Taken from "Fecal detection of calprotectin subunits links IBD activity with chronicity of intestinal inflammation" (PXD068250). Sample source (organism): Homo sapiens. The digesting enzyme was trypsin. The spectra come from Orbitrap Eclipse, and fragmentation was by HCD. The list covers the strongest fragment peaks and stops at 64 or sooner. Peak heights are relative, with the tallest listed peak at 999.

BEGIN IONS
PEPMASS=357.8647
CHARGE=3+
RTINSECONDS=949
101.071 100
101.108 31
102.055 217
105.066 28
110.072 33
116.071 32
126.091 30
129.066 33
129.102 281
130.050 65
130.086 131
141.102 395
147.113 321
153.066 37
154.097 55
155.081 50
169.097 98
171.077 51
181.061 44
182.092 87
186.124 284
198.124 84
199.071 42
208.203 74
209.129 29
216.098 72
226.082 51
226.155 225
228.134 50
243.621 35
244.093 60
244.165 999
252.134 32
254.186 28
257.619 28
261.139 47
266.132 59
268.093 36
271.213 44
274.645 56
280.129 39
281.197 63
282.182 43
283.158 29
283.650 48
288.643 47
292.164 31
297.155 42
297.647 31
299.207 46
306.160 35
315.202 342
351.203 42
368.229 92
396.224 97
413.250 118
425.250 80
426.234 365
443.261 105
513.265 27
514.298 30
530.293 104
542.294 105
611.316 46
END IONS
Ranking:
1) [Carbamidomethyl]-KLNESQAPK: 0.80
2) K[Carbamidomethyl]LNESQAPK: 0.05
The peaks do not settle the modification site.
Source protein: Immunoglobulin G-binding protein A (spa, P38507)
Measured neutral mass: 1070.572 Da
Peaks accounted for for the first candidate: y(1) at 147.113, y(2) at 244.165, y(3) at 315.202, y(4) at 443.261, y(5) at 530.293, b(1) at 186.124, b(2) at 299.207, b(3) at 413.250, b(4) at 542.294, y(1)-H2O at 129.102, y(1)-NH3 at 130.086, y(2)-H2O at 226.155, y(4)-H2O at 425.250, y(4)-NH3 at 426.234, y(5)-NH3 at 513.265, b(2)-H2O at 281.197, b(2)-NH3 at 282.182, b(2)-H2O(2+) at 141.102, b(3)-NH3 at 396.224, b(3)-H2O(2+) at 198.124, b(5)-H2O at 611.316, b(5)-H2O(2+) at 306.160, a(2) at 271.213, a(4) at 514.298, AP internal at 169.097, SQ internal at 216.098, NE-H2O internal at 226.082, LN internal at 228.134, NE internal at 244.093, QAP internal at 297.155, immonium Q at 101.071, immonium K at 101.108, immonium E at 102.055